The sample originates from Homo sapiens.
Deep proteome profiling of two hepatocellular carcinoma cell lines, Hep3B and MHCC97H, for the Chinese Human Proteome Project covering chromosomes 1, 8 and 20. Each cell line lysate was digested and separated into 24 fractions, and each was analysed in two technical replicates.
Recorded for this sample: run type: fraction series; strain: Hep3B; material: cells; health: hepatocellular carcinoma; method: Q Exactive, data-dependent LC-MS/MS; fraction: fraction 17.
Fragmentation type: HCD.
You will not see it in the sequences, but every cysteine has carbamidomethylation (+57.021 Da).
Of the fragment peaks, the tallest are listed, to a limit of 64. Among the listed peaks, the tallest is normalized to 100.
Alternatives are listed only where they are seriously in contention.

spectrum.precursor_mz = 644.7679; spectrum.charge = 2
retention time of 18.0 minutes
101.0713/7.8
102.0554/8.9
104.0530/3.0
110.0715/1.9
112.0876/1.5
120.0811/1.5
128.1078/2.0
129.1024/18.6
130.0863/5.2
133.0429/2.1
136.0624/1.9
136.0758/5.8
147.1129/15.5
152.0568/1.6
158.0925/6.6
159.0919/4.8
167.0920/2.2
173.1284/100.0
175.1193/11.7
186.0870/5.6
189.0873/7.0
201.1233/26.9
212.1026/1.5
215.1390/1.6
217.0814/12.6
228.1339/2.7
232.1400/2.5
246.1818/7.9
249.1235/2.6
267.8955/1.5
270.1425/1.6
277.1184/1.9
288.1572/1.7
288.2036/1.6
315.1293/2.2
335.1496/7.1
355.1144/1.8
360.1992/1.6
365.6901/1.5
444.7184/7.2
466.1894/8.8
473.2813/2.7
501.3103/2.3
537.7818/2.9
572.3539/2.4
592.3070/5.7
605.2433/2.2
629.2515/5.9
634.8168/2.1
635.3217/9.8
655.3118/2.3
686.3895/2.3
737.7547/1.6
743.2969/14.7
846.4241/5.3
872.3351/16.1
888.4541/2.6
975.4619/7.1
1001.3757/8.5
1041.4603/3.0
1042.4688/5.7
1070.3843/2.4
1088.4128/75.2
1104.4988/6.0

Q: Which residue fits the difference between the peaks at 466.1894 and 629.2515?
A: Difference 163.0621, in line with tyrosine (Y) (residue mass 163.0633).

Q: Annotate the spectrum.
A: 102.06: imm(E), 104.05: imm(M), 112.09: imm(R-NH3), 133.04: imm(C(cam)), 136.08: imm(Y), 158.09: y1-NH3+, 173.13: a2+, 175.12: y1+, 189.09: internal-SE-CO, 201.12: b2+, 217.08: internal-SE, 270.14: b3-H2O+, 288.16: b3+, 335.15: y2+, 466.19: y3+, 629.25: y4+, 743.30: y5+, 872.34: y6+, 1001.38: y7+, 1088.41: y8+

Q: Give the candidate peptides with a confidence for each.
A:
1. TVSEENYMCR 0.99

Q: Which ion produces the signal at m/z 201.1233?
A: You are looking at b2+ at m/z 201.1233, which corresponds to the first 2 residues (TV), charge 1+.